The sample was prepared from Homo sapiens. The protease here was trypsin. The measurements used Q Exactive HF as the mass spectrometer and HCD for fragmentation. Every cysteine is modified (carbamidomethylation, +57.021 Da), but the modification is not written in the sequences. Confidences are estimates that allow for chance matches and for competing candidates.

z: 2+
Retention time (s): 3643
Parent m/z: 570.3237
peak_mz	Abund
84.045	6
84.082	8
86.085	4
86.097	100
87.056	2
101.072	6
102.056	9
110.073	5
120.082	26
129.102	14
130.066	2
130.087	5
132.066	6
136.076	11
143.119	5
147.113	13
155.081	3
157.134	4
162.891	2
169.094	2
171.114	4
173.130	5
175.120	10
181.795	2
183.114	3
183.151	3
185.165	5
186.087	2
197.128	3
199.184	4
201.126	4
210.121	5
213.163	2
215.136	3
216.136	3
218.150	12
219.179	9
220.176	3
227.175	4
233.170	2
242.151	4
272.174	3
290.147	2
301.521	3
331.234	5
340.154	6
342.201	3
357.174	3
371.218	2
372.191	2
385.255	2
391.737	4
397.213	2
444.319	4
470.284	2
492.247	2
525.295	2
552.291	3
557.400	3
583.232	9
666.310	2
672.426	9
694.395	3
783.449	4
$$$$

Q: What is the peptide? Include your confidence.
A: (pyro)-QDLQDLLIAK, near certain

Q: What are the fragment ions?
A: 84.045 a1; 84.082 immonium K-NH3; 86.097 immonium L/I; 101.072 immonium Q; 129.102 y1-H2O; 130.087 y1-NH3; 147.113 y1; 201.126 y2-NH3; 218.150 y2; 227.175 int(LL); 242.151 int(LQ); 331.234 y3; 340.154 b3; 342.201 int(DLL); 357.174 int(DLQ); 391.737 y7-H2O 2+; 444.319 y4; 557.400 y5; 583.232 b5; 672.426 y6; 783.449 y7-NH3

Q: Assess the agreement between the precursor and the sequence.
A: +8.3 ppm, based on a calculated m/z of 570.3190.

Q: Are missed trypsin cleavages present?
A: The peptide contains none.